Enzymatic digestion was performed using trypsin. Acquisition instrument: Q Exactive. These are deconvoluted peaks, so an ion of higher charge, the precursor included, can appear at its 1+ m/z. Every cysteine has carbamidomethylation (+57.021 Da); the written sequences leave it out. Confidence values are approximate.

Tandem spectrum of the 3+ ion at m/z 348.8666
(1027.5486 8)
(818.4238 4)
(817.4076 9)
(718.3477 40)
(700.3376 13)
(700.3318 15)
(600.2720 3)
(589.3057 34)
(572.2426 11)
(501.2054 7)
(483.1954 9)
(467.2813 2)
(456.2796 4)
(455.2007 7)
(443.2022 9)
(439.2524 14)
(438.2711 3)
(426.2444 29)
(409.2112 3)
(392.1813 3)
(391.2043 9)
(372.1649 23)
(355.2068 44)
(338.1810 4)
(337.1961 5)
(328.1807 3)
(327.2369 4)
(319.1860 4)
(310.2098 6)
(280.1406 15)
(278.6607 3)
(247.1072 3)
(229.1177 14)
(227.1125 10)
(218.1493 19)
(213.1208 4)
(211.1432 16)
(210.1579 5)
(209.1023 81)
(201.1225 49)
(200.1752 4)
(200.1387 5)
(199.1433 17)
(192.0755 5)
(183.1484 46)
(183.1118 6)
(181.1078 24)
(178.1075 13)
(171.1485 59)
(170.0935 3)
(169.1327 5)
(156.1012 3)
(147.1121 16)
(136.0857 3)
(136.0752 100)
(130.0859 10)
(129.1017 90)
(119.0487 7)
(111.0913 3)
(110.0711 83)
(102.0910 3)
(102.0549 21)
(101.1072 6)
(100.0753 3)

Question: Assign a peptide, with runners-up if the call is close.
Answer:
#1 KVVEYAHAK	almost certain, 99%

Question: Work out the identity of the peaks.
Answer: 101.1072 a1+, 102.0549 imm. E, 110.0711 imm. H, 129.1017 y1-H2O+, 130.0859 y1-NH3+, 136.0752 imm. Y, 147.1121 y1+, 171.1485 internal VV-CO, 178.1075 y3++, 181.1078 internal AH-CO, 199.1433 internal VV, 200.1387 y2-H2O+, 200.1752 a2+, 201.1225 y2-NH3+, 209.1023 internal AH, 210.1579 b2-H2O+, 211.1432 b2-NH3+, 218.1493 y2+, 229.1177 internal VE, 280.1406 internal AHA, 310.2098 b3-NH3+, 327.2369 b3+, 337.1961 y3-H2O+, 338.1810 y3-NH3+, 355.2068 y3+, 372.1649 internal YAH, 392.1813 internal VEY, 409.2112 y7++, 426.2444 y4+, 438.2711 b4-H2O+, 439.2524 b4-NH3+, 443.2022 internal YAHA, 456.2796 b4+, 501.2054 internal EYAH, 589.3057 y5+, 700.3376 y6-H2O+, 718.3477 y6+, 817.4076 y7+

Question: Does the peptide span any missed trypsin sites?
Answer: 1 missed, following K1.

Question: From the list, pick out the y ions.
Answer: y1, y2, y3, y4, y5, y6 and y7.

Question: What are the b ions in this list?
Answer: b3 and b4.

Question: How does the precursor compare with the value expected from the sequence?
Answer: From the calculated m/z, 348.8661, an error of +1.5 ppm follows.